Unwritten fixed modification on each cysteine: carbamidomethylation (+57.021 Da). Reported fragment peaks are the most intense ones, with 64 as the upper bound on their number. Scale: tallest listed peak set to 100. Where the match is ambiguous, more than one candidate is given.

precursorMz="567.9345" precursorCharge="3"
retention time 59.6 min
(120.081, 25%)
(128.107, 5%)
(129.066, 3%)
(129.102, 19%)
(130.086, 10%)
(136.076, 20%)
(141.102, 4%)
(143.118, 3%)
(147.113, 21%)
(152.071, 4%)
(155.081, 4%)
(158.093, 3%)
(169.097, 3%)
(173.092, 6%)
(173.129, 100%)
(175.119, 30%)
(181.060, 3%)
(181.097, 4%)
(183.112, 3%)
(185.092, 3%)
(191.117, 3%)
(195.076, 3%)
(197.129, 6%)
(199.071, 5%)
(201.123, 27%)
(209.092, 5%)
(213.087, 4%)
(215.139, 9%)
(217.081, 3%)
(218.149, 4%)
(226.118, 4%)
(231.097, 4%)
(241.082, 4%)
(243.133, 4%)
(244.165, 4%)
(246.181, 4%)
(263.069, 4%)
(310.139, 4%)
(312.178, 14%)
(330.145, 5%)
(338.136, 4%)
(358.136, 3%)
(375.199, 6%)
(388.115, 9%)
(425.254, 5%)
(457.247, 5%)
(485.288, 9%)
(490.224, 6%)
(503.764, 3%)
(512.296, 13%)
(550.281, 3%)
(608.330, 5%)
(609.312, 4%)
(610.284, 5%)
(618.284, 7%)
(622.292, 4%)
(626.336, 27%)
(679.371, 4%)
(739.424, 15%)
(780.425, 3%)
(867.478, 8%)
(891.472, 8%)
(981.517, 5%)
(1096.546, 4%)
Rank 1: SLEEM(+15.99)DNQLNSLHR [99%]
Modified residues: oxidation on M5; Elemental formula: C68H112N22O27S; Backbone bonds with an ion: 11 of 13; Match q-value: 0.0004; Species: Caenorhabditis elegans; Stretches of unproven order: S1-L2
Peak identities:
(120.081, 25%) unknown
(128.107, 5%) unknown
(129.066, 3%) unknown
(129.102, 19%) unknown
(130.086, 10%) unknown
(136.076, 20%) unknown
(141.102, 4%) unknown
(143.118, 3%) unknown
(147.113, 21%) unknown
(152.071, 4%) unknown
(155.081, 4%) unknown
(158.093, 3%) y1-NH3
(169.097, 3%) unknown
(173.092, 6%) unknown
(173.129, 100%) a2
(175.119, 30%) y1
(181.060, 3%) unknown
(181.097, 4%) unknown
(183.112, 3%) b2-H2O
(185.092, 3%) unknown
(191.117, 3%) unknown
(195.076, 3%) unknown
(197.129, 6%) unknown
(199.071, 5%) unknown
(201.123, 27%) b2
(209.092, 5%) unknown
(213.087, 4%) unknown
(215.139, 9%) int LE-CO
(217.081, 3%) unknown
(218.149, 4%) unknown
(226.118, 4%) unknown
(231.097, 4%) unknown
(241.082, 4%) unknown
(243.133, 4%) int LE
(244.165, 4%) unknown
(246.181, 4%) unknown
(263.069, 4%) int M(+15.99)D
(310.139, 4%) unknown
(312.178, 14%) y2
(330.145, 5%) unknown
(338.136, 4%) unknown
(358.136, 3%) int DNQ
(375.199, 6%) unknown
(388.115, 9%) unknown
(425.254, 5%) y3
(457.247, 5%) unknown
(485.288, 9%) unknown
(490.224, 6%) unknown
(503.764, 3%) unknown
(512.296, 13%) y4
(550.281, 3%) unknown
(608.330, 5%) y5-H2O
(609.312, 4%) y5-NH3
(610.284, 5%) unknown
(618.284, 7%) unknown
(622.292, 4%) y10++
(626.336, 27%) y5
(679.371, 4%) unknown
(739.424, 15%) y6
(780.425, 3%) unknown
(867.478, 8%) y7
(891.472, 8%) unknown
(981.517, 5%) y8
(1096.546, 4%) y9

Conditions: Species in the dataset: Caenorhabditis elegans and Homo sapiens. The proteins underwent trypsin digestion. Instrument = Q Exactive HF; fragmentation = HCD.